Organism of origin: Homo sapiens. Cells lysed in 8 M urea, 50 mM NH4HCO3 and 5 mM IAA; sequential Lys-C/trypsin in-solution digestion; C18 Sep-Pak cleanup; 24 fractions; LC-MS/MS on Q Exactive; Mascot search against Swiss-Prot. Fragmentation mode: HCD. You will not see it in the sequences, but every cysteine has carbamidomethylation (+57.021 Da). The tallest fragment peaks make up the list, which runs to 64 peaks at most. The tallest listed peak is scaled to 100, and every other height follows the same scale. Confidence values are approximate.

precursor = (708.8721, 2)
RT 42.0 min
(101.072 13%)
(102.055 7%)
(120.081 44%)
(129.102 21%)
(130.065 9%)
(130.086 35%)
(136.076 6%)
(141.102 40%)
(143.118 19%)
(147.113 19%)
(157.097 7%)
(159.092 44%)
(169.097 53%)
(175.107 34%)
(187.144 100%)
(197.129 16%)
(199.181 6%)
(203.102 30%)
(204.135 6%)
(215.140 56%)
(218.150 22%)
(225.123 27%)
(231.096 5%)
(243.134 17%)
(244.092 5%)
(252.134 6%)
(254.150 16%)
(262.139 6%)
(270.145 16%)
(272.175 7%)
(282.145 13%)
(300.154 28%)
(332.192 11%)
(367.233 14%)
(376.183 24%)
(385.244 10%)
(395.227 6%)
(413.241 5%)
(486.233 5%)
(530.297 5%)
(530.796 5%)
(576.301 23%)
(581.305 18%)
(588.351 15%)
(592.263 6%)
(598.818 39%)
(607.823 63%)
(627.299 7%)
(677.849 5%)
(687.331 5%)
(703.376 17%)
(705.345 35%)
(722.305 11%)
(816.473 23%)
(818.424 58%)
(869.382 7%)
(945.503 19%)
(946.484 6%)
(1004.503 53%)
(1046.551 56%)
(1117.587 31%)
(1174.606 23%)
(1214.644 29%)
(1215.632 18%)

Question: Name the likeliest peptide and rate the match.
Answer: ELGLWLETVNDK, confident

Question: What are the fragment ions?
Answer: y1 (147.113) | y2 (262.139) | y3 (376.183) | y5 (576.301) | y6 (705.345) | y7 (818.424) | y8 (1004.503) | y9 (1117.587) | y10 (1174.606) | b2 (243.134) | b3 (300.154) | b4 (413.241) | y1-H2O (129.102) | y1-NH3 (130.086) | y6-H2O (687.331) | b2-H2O (225.123) | b3-H2O (282.145) | b4-H2O (395.227) | b5-H2O (581.305) | a1 (102.055) | a2 (215.140) | a4 (385.244) | immonium W (159.092)